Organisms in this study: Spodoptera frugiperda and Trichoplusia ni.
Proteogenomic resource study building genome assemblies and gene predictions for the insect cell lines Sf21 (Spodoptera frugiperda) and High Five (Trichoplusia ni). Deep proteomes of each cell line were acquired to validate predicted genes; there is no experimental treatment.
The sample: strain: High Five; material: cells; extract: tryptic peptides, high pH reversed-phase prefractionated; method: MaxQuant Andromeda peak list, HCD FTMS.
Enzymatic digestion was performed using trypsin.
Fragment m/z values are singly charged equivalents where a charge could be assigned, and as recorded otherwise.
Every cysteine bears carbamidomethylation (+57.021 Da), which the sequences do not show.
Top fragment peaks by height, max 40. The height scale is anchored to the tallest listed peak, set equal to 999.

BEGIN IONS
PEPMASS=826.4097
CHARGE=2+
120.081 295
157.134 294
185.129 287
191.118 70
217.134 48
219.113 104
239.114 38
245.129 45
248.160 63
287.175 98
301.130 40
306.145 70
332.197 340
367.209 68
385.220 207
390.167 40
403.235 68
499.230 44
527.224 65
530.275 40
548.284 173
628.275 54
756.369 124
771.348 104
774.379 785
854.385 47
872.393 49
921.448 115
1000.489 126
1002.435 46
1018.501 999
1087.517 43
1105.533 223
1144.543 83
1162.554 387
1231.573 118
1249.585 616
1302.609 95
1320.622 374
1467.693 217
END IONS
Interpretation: AIFASGSPFPEYHTK
Match probability: 0.99
Calculated mass: 1650.8042 Da | Explained intensity: 96% | Bonds covered: 11 of 14 | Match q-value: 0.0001 | Organism: Trichoplusia ni
Marked peaks: 248.160 -> y(2), 385.220 -> y(3), 548.284 -> y(4), 774.379 -> y(6), 921.448 -> y(7), 1018.501 -> y(8), 1105.533 -> y(9), 1162.554 -> y(10), 1249.585 -> y(11), 1320.622 -> y(12), 1467.693 -> y(13), 185.129 -> b(2), 332.197 -> b(3), 403.235 -> b(4), 367.209 -> y(3)-H2O, 530.275 -> y(4)-H2O, 756.369 -> y(6)-H2O, 1000.489 -> y(8)-H2O, 1087.517 -> y(9)-H2O, 1144.543 -> y(10)-H2O, 1231.573 -> y(11)-H2O, 1302.609 -> y(12)-H2O, 157.134 -> a(2), 191.118 -> internal-FA-CO, 217.134 -> internal-PF-CO, 219.113 -> internal-FA, 239.114 -> internal-HT, 245.129 -> internal-PF, 301.130 -> internal-YH, 306.145 -> internal-FAS, 390.167 -> internal-PEY, 527.224 -> internal-PEYH, 628.275 -> internal-PEYHT, 771.348 -> internal-PFPEYH, 120.081 -> F immonium